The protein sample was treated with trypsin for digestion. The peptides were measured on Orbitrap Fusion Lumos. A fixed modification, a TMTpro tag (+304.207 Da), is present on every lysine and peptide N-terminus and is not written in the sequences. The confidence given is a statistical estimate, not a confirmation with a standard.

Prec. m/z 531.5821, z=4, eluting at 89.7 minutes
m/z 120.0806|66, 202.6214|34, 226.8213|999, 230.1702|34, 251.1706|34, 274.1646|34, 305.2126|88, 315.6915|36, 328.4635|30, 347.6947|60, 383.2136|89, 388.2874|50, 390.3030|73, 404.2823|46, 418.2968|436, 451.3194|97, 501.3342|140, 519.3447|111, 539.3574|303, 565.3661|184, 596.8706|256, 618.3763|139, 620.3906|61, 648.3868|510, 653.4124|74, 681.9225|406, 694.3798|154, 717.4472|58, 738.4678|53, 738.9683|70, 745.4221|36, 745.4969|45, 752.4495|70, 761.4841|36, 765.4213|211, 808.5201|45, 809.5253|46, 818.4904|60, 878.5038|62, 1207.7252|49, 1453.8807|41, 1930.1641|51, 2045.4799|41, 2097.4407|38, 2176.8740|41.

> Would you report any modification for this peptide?
No modification to report.

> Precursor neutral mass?
Computed: 2122.299 Da. Method: (m/z − 1.00728) × 4.

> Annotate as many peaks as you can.
b3: 648.3868
b1: 418.2968
y9^2: 681.9225
y6^2: 539.3574
y7^2: 596.8706
b2-H2O: 501.3342
b2: 519.3447
y1: 451.3194
whole tag: 305.2126
y8^2: 653.4124
a1: 390.3030
y10^2 M+1: 738.9683
imm F: 120.0806
a3: 620.3906
b5: 818.4904
y10^2: 738.4678
y4 M+1: 809.5253
y4: 808.5201

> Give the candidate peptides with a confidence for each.
1. LTEIGLDLRPLFK (secure, 99%)

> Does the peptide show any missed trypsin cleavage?
No, none.

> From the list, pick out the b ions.
b1, b2, b3 and b5.

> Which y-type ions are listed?
y1, y4, y6, y7, y8, y9 and y10.